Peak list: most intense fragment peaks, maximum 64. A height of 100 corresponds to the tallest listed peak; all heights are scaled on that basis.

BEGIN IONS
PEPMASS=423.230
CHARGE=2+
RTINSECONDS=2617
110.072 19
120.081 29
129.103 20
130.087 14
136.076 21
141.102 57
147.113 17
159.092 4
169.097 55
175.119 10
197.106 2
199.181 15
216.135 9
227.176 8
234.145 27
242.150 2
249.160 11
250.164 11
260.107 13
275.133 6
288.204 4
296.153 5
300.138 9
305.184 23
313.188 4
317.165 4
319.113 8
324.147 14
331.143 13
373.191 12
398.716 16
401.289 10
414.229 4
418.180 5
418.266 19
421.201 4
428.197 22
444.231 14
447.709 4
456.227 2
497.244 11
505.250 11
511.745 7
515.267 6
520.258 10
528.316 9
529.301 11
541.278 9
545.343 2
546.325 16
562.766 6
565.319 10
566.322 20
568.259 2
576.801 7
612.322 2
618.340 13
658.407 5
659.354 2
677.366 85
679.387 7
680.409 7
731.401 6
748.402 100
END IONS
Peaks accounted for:
- 748.40: y(7)
- 677.37: y(6)
- 141.10: a(2)
- 169.10: b(2)
- 234.15: y(2)
- 305.18: y(3)
- 428.20: b(4)
- 129.10: y(1)-18
- 418.27: y(4)
- 147.11: y(1)
- 546.33: y(5)
- 130.09: y(1)-17
- 444.23: internal-AMQL
- 331.14: internal-AMQ
- 260.11: internal-MQ
- 373.19: internal-MQL
- 529.30: y(5)-17
- 541.28: b(5)
- 216.14: y(2)-18
- 300.14: b(3)
- 528.32: y(5)-18
- 414.23: parent-18(2+)
- 313.19: internal-QLA
- 612.32: b(6)
- 659.35: y(6)-18
- 242.15: internal-QL
Match: PAMQLASK (near certain)
Elemental formula: C36H64N10O11S | Explained intensity: 62%

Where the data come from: Sample origin: Homo sapiens. Fragmentation was carried out by HCD.